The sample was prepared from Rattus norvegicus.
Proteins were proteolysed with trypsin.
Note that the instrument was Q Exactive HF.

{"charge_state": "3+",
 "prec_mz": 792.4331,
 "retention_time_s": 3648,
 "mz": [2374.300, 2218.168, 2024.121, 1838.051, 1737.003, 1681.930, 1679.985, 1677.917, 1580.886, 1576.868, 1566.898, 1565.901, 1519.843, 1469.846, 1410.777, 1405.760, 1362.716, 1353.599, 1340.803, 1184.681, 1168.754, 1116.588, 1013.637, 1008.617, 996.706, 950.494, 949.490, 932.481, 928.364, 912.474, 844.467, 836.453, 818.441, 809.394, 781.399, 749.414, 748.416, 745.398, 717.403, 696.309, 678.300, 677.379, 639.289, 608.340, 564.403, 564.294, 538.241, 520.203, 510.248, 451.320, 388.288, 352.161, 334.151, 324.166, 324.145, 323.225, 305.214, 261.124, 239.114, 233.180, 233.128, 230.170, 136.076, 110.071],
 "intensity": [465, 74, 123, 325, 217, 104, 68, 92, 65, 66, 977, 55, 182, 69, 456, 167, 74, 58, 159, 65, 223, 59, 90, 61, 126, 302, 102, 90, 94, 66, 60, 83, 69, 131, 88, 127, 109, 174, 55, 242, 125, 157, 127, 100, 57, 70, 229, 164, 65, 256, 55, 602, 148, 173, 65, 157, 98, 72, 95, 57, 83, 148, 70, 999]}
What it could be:
* (ac)-ATHWTGLPEGDGDK(tmtpro)LK(tmtpro) (very high)
PTMs: acetylation on the N-terminus, a TMTpro tag on K14 and a TMTpro tag on K16; Chemical formula: C94[13C]14H169N23[15N]4O32; Precursor mass error: -0.1 ppm; Bond coverage: 11 of 15; Precursor neutral mass: 2374.277 Da; Stretches of unproven order: A1-H3, G10-D11, G12-D13
Labelled peaks: 110.07 = Imm-H, 239.11 = internal TH, 305.21 = tag ion, 324.15 = internal HW, 324.17 = a3, 334.15 = b3-H2O, 352.16 = b3, 451.32 = y1, 510.25 = a4, 538.24 = b4, 564.40 = y2, 639.29 = b5, 678.30 = b6-H2O, 696.31 = b6, 781.40 = a7, 809.39 = b7, 996.71 = y3, 1168.75 = y5, 1340.80 = y7, 1469.85 = y8, 1566.90 = y9, 1679.99 = y10, 1737.00 = y11, 1838.05 = y12, 2024.12 = y13